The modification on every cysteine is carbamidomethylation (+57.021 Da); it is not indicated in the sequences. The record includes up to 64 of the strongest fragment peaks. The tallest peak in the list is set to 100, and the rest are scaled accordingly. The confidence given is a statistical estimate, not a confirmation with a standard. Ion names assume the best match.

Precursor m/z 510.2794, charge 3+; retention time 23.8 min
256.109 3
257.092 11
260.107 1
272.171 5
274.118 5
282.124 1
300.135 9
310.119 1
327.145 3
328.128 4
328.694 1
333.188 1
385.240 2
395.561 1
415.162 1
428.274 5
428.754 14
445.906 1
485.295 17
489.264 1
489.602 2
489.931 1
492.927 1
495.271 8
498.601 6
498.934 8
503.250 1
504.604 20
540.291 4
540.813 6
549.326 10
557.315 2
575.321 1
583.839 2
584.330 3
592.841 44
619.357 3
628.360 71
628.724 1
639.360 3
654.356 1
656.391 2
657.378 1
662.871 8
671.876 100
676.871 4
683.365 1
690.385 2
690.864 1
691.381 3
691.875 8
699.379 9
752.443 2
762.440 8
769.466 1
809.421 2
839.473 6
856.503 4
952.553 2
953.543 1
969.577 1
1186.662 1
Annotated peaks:
- y2 +PR, 272.17
- y3 +R, 428.27
- y4 +E, 557.32
- y5 +V, 656.39
- y5^2, 328.69
- y6 +L, 769.47
- y6^2, 385.24
- y7 +S, 856.50
- y7^2, 428.75
- y8 +L, 969.58
- y8^2, 485.30
- y9^2 +Q, 549.33
- y10^2 +S, 592.84
- y10^3, 395.56
- y11^2 +A, 628.36
- y12^2 +S, 671.88
- b2 +WS, 274.12
- y4-17, 540.29
- y5-17, 639.36
- y6-17, 752.44
- y7-17, 839.47
- y8-17, 952.55
- y9-17^2, 540.81
- y10-18^2, 583.84
- y10-17^2, 584.33
- y11-18^2, 619.36
- y12-18^2, 662.87
- b2-18, 256.11
- b3-18, 327.15
- precursor-17^3, 504.60
ID: WSASQLSLVERPR, firm
Backbone bonds with an ion: 11 of 12
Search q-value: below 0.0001
Source protein: exoribonuclease II (MXAN_0024, Q1DGB6)

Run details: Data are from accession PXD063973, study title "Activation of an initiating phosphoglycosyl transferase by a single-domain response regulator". Source species: Myxococcus xanthus DK 1622. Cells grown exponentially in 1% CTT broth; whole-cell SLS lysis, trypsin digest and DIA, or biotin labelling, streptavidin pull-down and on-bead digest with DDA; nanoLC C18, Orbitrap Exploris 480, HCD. Conditions of this sample: strain: DK1622 background; material: cells. Protease for the digest: trypsin. Which instrument and fragmentation? Orbitrap Exploris 480 and HCD.